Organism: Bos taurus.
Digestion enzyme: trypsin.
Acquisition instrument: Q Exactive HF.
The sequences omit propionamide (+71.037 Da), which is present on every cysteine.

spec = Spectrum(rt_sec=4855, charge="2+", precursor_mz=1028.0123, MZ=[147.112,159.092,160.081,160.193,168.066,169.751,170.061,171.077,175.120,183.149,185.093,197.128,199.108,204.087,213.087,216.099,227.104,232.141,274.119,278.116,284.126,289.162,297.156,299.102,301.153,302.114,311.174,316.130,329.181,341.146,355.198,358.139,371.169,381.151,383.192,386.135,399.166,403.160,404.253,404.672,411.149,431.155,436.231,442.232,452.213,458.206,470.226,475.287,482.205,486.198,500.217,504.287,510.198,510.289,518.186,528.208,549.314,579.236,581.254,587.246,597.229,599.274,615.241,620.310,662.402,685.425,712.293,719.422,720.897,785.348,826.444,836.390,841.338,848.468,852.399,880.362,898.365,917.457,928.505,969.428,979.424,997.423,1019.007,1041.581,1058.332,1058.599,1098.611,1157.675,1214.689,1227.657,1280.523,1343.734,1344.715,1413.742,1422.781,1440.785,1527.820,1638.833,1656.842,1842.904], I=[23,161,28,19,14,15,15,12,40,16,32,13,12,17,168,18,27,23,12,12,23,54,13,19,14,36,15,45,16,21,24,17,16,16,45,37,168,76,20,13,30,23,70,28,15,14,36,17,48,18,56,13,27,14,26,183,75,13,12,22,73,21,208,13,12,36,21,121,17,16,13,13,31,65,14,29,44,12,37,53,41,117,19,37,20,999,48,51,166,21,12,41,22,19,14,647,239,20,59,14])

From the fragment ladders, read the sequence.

From precursor m/z 1028.0123 and charge 2+, the neutral mass comes to 2054.010 Da.

Reading the y ions from the C-terminus, with water plus a proton (19.018) as the start:
y1 175.120: +156.102 = R
y2 232.141: +57.021 = G
y3 289.162: +57.021 = G
y4 436.231: +147.069 = F
y5 549.314: +113.083 = L/I
y6 662.402: +113.088 = L/I
y7 719.422: +57.020 = G
y8 848.468: +129.046 = E
y10 1058.599: +210.131 = possibly L/I + P
y11 1157.675: +99.076 = V
y12 1214.689: +57.014 = G
y13 1343.734: +129.045 = E
y14 1440.785: +97.051 = P
y15 1527.820: +87.035 = S
Taking the last y ion from MH+ leaves 527.20 = an unread stretch

b series, read from the N-terminus, starting from a proton (1.007):
b2 213.087: +212.080 = possibly D + P
b3 399.166: +186.079 = W
b4 528.208: +129.042 = E
b5 615.241: +87.033 = S
b6 712.293: +97.052 = P
b7 841.338: +129.045 = E
b8 898.365: +57.027 = G
b9 997.423: +99.058 = V

Partial sequence: (212.080 Da)WESPEGV(210.131 Da)EGLLFGGR. I and L are not distinguished.

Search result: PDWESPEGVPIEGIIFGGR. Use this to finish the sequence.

212.080: PD, 212.080 by calculation
210.131: PI, 210.137 by calculation
Calculated mass 2054.011 Da; observed 2054.010 Da.

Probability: 0.99
Matched peaks:
m/z 159.09: imm. W
m/z 175.12: y1+
m/z 185.09: a2+
m/z 197.13: int. VP
m/z 199.11: int. PE-CO
m/z 213.09: b2+
m/z 227.10: int. PE
m/z 232.14: y2+
m/z 274.12: int. DW-CO
m/z 284.13: int. PEG
m/z 289.16: y3+
m/z 302.11: int. DW
m/z 316.13: int. WE
m/z 371.17: a3+
m/z 383.19: int. PEGV
m/z 399.17: b3+
m/z 403.16: int. WES
m/z 431.16: int. DWE
m/z 436.23: y4+
m/z 500.22: a4+
m/z 510.20: b4-H2O+
m/z 510.29: int. PIEGI
m/z 518.19: int. DWES
m/z 528.21: b4+
m/z 549.31: y5+
m/z 587.25: a5+
m/z 597.23: b5-H2O+
m/z 615.24: b5+
m/z 662.40: y6+
m/z 712.29: b6+
m/z 719.42: y7+
m/z 720.90: y14++
m/z 841.34: b7+
m/z 848.47: y8+
m/z 898.37: b8+
m/z 969.43: a9+
m/z 979.42: b9-H2O+
m/z 997.42: b9+
m/z 1019.01: precursor-H2O++
m/z 1041.58: y10-NH3+
m/z 1058.60: y10+
m/z 1157.68: y11+
m/z 1214.69: y12+
m/z 1343.73: y13+
m/z 1422.78: y14-H2O+
m/z 1440.79: y14+
m/z 1527.82: y15+
m/z 1638.83: y16-H2O+
m/z 1656.84: y16+